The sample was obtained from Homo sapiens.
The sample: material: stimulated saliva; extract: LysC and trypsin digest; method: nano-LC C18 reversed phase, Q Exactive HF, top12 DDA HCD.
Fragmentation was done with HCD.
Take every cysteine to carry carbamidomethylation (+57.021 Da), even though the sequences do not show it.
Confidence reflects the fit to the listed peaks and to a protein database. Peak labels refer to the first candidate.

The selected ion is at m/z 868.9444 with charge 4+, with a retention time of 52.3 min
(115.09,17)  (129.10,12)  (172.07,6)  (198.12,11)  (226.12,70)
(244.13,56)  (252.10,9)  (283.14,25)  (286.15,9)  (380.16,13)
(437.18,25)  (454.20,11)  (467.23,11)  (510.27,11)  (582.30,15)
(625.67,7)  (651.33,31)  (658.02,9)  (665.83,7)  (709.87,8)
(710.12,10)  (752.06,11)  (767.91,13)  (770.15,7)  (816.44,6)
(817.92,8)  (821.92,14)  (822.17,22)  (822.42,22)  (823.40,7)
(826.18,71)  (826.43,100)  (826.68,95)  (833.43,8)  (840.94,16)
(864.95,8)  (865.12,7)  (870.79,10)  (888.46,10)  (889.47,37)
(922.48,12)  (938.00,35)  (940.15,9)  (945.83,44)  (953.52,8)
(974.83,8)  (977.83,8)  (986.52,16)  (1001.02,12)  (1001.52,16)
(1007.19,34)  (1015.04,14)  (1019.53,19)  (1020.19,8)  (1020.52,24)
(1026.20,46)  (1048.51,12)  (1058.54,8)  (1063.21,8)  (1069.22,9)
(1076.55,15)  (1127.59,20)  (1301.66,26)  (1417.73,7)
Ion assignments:
1076.55,y11
1301.66,y13 +PQ
651.33,y13++
1127.59,y23++
752.06,y23+++
826.18,y34++++
172.07,b1 +[Carbamyl]-Q
129.10,y1-H2O
888.46,y9-NH3
826.43,y34++++ isotope
826.68,y34++++ 2nd isotope
Proposed sequence: [Carbamyl]-QSKNGGQPPPGQPKGPPPPPGQPQNGGQPPPGQPK
Estimated confidence: toss-up
Precursor neutral mass: 3471.748 Da